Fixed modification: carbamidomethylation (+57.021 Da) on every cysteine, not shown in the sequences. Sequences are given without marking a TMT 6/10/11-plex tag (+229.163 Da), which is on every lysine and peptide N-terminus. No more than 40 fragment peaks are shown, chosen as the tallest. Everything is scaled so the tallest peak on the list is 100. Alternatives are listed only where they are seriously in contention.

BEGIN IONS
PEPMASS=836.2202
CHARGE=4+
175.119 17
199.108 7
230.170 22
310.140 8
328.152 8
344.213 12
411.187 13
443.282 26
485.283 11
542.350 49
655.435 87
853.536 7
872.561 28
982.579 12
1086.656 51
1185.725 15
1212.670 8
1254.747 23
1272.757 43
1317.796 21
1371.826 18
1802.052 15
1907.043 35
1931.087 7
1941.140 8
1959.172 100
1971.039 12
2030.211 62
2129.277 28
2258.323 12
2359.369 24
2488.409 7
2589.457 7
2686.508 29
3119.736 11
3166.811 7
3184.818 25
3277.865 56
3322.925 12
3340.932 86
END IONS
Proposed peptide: IKGDVDVSVPEVEGKLEVPDM[+15.9949]NIR
Confidence: good
Modified residues: oxidation on M21; Theoretical neutral mass: 3340.8521 Da; Error: -0.1 ppm; Intensity explained: 27%; Bonds covered: 6 of 23; Protein: Neuroblast differentiation-associated protein AHNAK (AHNAK, Q09666); Residues: 2467-2490; Organism: Homo sapiens; Measured neutral mass: 3340.852 Da; Residues the ladder does not order: I1-D4, V5-D6, P10-I23
Fragment ions:
175.119: y1
1971.039: y15
872.561: b4
1086.656: b6
1185.725: b7
1272.757: b8
1371.826: b9
485.283: y4-CH4SO
1907.043: y15-CH4SO
1254.747: b8-H2O
230.170: intact tag

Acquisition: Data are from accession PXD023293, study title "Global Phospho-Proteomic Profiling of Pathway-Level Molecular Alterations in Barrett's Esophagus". Material from Homo sapiens was analysed. Sample details: material: esophageal biopsy; multiplexed: Barrett's esophagus, paired adjacent normal and non-Barrett's control biopsies. Peptides were produced with trypsin as the protease. MS instrument: Q Exactive HF-X. Processing: isotope clusters collapsed and converted to charge 1; other peaks left as measured.